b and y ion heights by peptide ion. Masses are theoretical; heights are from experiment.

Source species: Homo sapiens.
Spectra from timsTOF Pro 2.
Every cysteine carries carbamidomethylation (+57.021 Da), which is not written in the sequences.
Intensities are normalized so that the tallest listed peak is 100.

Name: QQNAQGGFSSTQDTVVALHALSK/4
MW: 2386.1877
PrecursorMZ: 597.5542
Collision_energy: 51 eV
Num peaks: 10
371.167 69 b3
418.266 100 y4
555.325 78 y5
668.409 83 y6
739.446 10 y7
831.374 63 b8
838.515 59 y8
909.473 86 y18++
937.583 70 y9
1038.631 67 y10

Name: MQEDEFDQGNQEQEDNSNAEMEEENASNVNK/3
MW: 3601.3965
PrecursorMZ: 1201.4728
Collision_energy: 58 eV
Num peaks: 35
261.156 46 y2
389.149 51 b3
504.176 52 b4
561.299 47 y5
632.336 58 y6
633.218 93 b5
732.817 6 y13++
746.379 43 y7
780.287 56 b6
875.422 52 y8
890.376 76 y16++
895.314 64 b7
1004.464 54 y9
1023.372 75 b8
1076.440 46 y19++
1080.394 53 b9
1133.507 100 y10
1140.962 41 y20++
1194.437 14 b10
1262.012 40 y22++
1264.547 24 y11
1290.523 6 y23++
1322.495 35 b11
1354.552 50 y24++
1393.590 28 y12
1451.538 6 b12
1464.627 26 y13
1485.600 39 y26++
1550.121 6 y27++
1578.670 27 y14
1579.597 6 b13
1665.702 23 y15
1708.639 40 b14
1779.745 20 y16
1937.709 30 b16

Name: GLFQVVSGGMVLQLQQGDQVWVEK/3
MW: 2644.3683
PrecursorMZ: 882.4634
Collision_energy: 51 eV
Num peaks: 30
276.155 83 y2
318.181 43 b3
375.224 51 y3
446.240 82 b4
545.308 46 b5
561.303 100 y4
644.377 30 b6
660.372 68 y5
729.373 84 y12++
731.409 56 b7
788.430 51 y6
845.452 16 b9
903.457 57 y7
960.479 33 y8
976.492 33 b10
1001.507 27 y18++
1075.560 58 b11
1088.537 70 y9
1188.645 18 b12
1216.596 90 y10
1316.703 57 b13
1329.680 87 y11
1429.787 38 b14
1457.738 64 y12
1557.846 35 b15
1570.822 9 y13
1669.891 25 y14
1800.931 32 y15
1914.974 22 y17
1986.011 30 b19

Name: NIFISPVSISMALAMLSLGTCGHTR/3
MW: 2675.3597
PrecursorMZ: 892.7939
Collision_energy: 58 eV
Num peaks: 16
228.134 60 b2
276.167 92 y2
488.287 65 b4
788.347 82 y7
901.431 48 y8
988.463 91 y9
1003.005 61 y19++
1101.547 85 y10
1232.587 11 y11
1303.625 70 y12
1416.709 65 y13
1487.746 80 y14
1618.786 35 y15
1705.818 75 y16
1818.902 100 y17
1905.934 12 y18

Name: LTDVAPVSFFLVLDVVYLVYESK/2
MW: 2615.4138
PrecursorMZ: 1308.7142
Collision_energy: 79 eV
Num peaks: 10
330.166 94 b3
526.251 100 y4
625.319 65 y5
738.403 93 y6
901.467 30 y7
1000.535 93 y8
1099.603 65 y9
1214.630 17 y10
1327.714 35 y11
1539.867 62 y13

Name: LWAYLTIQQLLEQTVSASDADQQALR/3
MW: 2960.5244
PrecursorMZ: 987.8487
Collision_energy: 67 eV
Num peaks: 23
288.203 48 y2
300.171 70 b2
401.214 74 y7++
487.299 100 y4
534.271 47 b4
581.278 52 y11++
615.357 39 y5
647.355 59 b5
730.384 21 y6
801.421 83 y7
916.448 34 y8
989.545 26 b8
1003.480 32 y9
1074.517 28 y10
1117.604 50 b9
1161.549 80 y11
1260.618 41 y12
1331.688 30 y24++
1343.772 56 b11
1361.666 53 y13
1489.724 43 y14
1618.767 30 y15
1731.851 68 y16